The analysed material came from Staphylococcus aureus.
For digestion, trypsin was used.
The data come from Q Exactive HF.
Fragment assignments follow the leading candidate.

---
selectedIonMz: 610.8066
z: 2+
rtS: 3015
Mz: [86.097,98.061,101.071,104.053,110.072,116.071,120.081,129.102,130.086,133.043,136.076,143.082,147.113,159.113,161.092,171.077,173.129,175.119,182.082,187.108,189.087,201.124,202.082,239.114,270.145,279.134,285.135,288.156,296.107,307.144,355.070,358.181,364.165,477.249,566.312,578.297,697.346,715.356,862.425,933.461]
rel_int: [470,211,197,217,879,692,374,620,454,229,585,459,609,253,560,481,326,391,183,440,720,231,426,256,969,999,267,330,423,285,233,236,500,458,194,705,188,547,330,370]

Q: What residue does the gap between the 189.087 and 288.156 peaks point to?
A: The residue matching the gap of 99.069 is valine (V), residue mass 99.068.

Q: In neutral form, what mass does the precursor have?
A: First m/z − 1.00728, then × 2: 1219.599 Da.

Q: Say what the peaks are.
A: 147.11 -> y1 +K, 307.14 -> y2 +C(cam), 364.17 -> y3 +G, 477.25 -> y4 +L, 578.30 -> y5 +T, 715.36 -> y6 +H, 358.18 -> y6^2, 862.43 -> y7 +F, 933.46 -> y8 +A, 189.09 -> b2 +ST, 288.16 -> b3 +V, 129.10 -> y1-H2O, 130.09 -> y1-NH3, 697.35 -> y6-H2O, 171.08 -> b2-H2O, 270.15 -> b3-H2O, 161.09 -> a2, 173.13 -> int. TV-CO, 201.12 -> int. TV, 239.11 -> int. HT, 285.14 -> int. FH, 86.10 -> immonium L/I, 110.07 -> immonium H, 120.08 -> immonium F, 133.04 -> immonium C(cam)

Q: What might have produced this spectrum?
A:
1. STVAFHTLGC(cam)K: 99%